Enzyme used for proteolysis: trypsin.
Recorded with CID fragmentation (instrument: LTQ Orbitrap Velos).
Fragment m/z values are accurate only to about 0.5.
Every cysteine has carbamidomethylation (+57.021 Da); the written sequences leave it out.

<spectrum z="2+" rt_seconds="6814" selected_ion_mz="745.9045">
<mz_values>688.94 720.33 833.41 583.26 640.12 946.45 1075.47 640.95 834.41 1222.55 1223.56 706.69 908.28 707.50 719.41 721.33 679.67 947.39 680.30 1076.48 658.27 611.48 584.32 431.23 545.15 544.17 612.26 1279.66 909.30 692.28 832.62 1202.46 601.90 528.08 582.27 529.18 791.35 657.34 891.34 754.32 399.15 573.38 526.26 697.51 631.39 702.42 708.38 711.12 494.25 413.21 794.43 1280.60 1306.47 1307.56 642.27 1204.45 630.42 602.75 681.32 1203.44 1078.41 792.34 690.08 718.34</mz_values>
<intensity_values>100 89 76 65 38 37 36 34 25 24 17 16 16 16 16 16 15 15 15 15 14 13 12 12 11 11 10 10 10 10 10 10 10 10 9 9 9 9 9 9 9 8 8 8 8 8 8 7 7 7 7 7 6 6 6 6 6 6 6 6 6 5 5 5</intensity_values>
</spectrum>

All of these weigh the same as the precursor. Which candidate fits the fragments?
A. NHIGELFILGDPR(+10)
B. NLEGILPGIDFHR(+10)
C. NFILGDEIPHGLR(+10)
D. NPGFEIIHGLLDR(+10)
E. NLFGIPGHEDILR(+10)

Option D: NPGFEIIHGLLDR(+10). Matched fragment ions of the b and y series: 3 for A, 7 for B, 5 for C, 17 for D and 7 for E.

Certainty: 0.99
Peaks accounted for: 399.15 b_4-NH3, 413.21 y_3, 526.26 y_4, 528.08 b_5-NH3, 545.15 b_5, 583.26 y_5, 584.32 y_5 M+1, 640.12 y_11 2+ or b_6-H2O, 658.27 b_6, 688.94 y_12 2+, 702.42 y_6-H2O, 720.33 y_6, 721.33 y_6 M+1, 754.32 b_7-NH3, 833.41 y_7, 834.41 y_7 M+1, 891.34 b_8-NH3, 908.28 b_8, 909.30 b_8 M+1, 946.45 y_8, 1075.47 y_9, 1076.48 y_9 M+1, 1078.41 b_10, 1204.45 y_10-H2O, 1222.55 y_10, 1223.56 y_10 M+1, 1279.66 y_11, 1280.60 y_11 M+1, 1306.47 b_12, 1307.56 b_12 M+1